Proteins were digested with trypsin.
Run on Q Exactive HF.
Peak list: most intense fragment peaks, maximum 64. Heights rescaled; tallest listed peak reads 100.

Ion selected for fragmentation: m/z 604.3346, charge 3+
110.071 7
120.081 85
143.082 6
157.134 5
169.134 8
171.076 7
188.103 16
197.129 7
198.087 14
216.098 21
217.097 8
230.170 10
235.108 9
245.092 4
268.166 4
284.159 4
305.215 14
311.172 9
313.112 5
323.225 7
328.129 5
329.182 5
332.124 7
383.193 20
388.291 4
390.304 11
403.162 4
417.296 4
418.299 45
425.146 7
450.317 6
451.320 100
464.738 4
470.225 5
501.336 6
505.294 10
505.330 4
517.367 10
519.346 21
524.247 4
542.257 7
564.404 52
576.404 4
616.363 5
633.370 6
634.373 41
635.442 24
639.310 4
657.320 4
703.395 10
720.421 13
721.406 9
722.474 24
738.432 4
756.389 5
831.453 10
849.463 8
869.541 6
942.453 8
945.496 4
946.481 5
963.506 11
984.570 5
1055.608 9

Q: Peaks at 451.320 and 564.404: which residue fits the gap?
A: The observed gap, 113.084, agrees with the residue mass of leucine or isoleucine (L/I), 113.084.

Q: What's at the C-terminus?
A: Lysine, written K.

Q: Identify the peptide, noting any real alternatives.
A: NTIGSSPVADFSAIK(+304.21) (very strong)

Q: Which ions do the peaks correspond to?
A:
  451.32 y1
  564.40 y2
  635.44 y3
  722.47 y4
  869.54 y5
  984.57 y6
  1055.61 y7
  216.10 b2
  329.18 b3
  657.32 b7
  756.39 b8
  942.45 b10
  198.09 b2-H2O
  311.17 b3-H2O
  542.26 b6-H2O
  639.31 b7-H2O
  188.10 a2
  169.13 int PV-CO
  197.13 int PV
  217.10 int FS-H2O
  235.11 int FS
  268.17 int PVA
  284.16 int SPV
  383.19 int PVAD
  120.08 Imm-F
  305.22 tag ion

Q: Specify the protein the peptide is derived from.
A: Epidermal growth factor receptor pathway substrate 15 (Eps15, A0A8I5YC99), residues 355 to 369.

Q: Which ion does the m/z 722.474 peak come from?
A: You are looking at y4 at m/z 722.474, which corresponds to the last 4 residues (SAIK), charge 1+.

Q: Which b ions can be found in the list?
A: b2, b3, b7, b8 and b10.